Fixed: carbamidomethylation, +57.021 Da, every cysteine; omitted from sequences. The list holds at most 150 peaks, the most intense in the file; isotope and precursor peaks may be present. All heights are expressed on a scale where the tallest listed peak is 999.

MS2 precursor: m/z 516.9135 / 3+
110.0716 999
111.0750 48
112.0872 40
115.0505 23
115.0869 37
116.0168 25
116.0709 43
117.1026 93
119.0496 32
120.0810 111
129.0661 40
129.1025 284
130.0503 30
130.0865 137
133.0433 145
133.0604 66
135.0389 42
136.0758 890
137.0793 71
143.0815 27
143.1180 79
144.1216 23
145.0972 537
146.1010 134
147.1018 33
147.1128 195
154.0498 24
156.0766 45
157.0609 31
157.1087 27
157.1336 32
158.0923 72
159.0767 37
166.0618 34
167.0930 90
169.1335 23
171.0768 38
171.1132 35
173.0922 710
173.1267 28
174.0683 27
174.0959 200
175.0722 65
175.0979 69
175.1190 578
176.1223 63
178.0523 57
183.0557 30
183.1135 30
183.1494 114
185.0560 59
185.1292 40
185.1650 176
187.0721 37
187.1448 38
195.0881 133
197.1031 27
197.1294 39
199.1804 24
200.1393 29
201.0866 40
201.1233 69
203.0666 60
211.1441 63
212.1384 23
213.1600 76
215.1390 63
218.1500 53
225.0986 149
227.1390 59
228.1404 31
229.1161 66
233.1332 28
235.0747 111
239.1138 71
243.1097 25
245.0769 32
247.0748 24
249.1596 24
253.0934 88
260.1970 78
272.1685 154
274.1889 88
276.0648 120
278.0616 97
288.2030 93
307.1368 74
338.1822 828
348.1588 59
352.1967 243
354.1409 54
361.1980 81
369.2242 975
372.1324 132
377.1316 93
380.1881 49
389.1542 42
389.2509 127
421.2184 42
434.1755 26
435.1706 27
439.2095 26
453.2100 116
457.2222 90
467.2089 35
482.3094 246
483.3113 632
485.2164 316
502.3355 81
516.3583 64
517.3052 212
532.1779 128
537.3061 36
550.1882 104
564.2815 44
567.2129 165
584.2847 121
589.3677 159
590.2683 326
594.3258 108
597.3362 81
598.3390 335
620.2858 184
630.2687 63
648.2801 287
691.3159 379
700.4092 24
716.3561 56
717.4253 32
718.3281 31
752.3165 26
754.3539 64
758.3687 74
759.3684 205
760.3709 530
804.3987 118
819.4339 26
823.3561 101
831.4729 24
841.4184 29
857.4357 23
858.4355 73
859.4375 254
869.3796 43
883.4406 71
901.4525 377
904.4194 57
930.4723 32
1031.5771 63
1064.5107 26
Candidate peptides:
- M(ox)SHLYLPWGSGER, probable, 90%
- M(ox)SHLYPLWGSGER, outside chance, 5%
Two adjacent residues could be the other way round.
Modified residues: oxidation on M1; Chemical formula: C69H101N19O20S; Theoretical neutral mass: 1547.7191 Da; Matched intensity: 32%; Backbone bonds with an ion: 6 of 12; Observed mass: 1547.719 Da
Assigned peaks, taking the likeliest candidate: [(110.0716, "imm. H"), (136.0758, "imm. Y"), (338.1822, "internal-SHL"), (175.1190, "y1"), (691.3159, "y6"), (901.4525, "y8"), (485.2164, "b4"), (648.2801, "b5"), (620.2858, "a5"), (372.1324, "b3"), (584.2847, "b5-CH4SO"), (235.0747, "b2"), (457.2222, "a4"), (158.0923, "y1-NH3"), (883.4406, "y8-H2O"), (137.0793, "imm. Y M+1"), (630.2687, "b5-H2O"), (176.1223, "y1 M+1"), (111.0750, "imm. H M+1"), (421.2184, "b4-CH4SO"), (112.0872, "imm. R-NH3"), (171.0768, "b2-CH4SO"), (467.2089, "b4-H2O"), (157.1087, "y1-H2O"), (1064.5107, "y9"), (243.1097, "b4++")]

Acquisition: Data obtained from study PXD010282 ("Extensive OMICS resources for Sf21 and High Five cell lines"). Species in the dataset: Spodoptera frugiperda and Trichoplusia ni. The sample: strain: Sf21; material: cells; extract: tryptic peptides, high pH reversed-phase prefractionated; method: MaxQuant Andromeda peak list, HCD FTMS. Digestion was done with trypsin. Multiply charged fragments may be listed at their singly charged m/z, since the data were charge-deconvoluted.